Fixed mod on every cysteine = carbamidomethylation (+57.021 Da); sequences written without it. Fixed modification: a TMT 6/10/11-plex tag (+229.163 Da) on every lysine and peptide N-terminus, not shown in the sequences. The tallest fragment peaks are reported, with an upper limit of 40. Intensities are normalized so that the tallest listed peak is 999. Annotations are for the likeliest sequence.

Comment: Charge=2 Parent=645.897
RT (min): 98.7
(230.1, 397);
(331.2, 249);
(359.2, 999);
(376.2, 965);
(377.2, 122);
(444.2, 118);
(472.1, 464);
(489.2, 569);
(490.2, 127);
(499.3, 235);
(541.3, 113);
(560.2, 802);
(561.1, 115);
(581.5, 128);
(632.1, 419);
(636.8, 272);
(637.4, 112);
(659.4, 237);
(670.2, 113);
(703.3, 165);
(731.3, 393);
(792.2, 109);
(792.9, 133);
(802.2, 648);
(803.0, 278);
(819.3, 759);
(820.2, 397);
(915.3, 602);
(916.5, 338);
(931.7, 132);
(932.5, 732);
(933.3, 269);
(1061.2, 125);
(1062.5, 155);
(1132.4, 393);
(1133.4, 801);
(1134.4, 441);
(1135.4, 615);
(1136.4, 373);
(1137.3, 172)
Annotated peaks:
y1 +K 376.2
y2 +I 489.2
y3 +A 560.2
y4 +V 659.4
y5 +C 819.3
y6 +I 932.5
b1 +E 359.2
b2 +I 472.1
b3 +C 632.1
b4 +V 731.3
b5 +A 802.2
b6 +I 915.3
a1 331.2
a2 444.2
a4 703.3
precursor-H2O++ 636.8
y1 iso1 377.2
y2 iso1 490.2
y3 iso1 561.1
b5 iso1 803.0
y5 iso1 820.2
b6 iso1 916.5
Proposed sequence: EICVAIK
Conf.: very strong
Share of listed intensity explained: 67%
Bond coverage: 6 of 6
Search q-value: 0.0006
Order not fixed by the main ion series: none

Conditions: Species listed for the study: Homo sapiens and Mus musculus. Sample conditions: material: hippocampus; tmt channels: Ubqln2 knockout and wild type littermates mixed; method: TMT10-plex SPS-MS3, Orbitrap Fusion; fraction: 10. enzyme=trypsin. Fragmentation was done with CID. Fragment masses are of low resolution, good to about 0.5 m/z.